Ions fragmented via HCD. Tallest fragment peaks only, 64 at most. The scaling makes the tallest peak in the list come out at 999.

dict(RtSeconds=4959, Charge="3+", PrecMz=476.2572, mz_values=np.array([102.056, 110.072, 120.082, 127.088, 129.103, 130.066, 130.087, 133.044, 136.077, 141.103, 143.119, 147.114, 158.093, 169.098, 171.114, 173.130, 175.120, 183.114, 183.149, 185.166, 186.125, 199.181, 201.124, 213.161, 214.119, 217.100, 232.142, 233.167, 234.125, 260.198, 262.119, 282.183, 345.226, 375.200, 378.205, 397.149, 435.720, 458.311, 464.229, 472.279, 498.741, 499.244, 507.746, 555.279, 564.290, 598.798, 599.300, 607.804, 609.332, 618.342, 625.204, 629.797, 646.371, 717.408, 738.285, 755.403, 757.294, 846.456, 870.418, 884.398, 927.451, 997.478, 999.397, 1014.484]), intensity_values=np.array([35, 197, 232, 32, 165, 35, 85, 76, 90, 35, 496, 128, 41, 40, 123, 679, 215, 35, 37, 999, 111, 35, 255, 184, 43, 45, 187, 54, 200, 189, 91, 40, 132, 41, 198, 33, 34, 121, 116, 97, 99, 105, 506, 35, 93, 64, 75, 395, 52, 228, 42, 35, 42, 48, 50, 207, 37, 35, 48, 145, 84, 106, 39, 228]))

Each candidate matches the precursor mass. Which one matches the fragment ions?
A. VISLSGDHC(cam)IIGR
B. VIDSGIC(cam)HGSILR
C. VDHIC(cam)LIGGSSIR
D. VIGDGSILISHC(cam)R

Select A (VISLSGDHC(cam)IIGR).

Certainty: 0.99
Fragment annotation: {"imm H": 110.072, "imm C(cam)": 133.044, "internal IG-CO": 143.119, "y1-NH3+": 158.093, "internal IG": 171.114, "internal IS-CO": 173.130, "y1+": 175.120, "internal IS-H2O": 183.114, "a2+": 185.166, "internal IS": 201.124, "b2+": 213.161, "y2+": 232.142, "b3-H2O+": 282.183, "y3+": 345.226, "y6++": 378.205, "internal SGDH": 397.149, "y7++": 435.720, "y4+": 458.311, "y8++": 464.229, "y9-H2O++": 498.741, "y9-H2O++ isotope": 499.244, "y9++": 507.746, "y10-H2O++": 555.279, "y10++": 564.290, "y11-H2O++": 598.798, "y11-H2O++ isotope": 599.300, "y11++": 607.804, "y5+": 618.342, "y6+": 755.403, "y8+": 927.451, "y9+": 1014.484}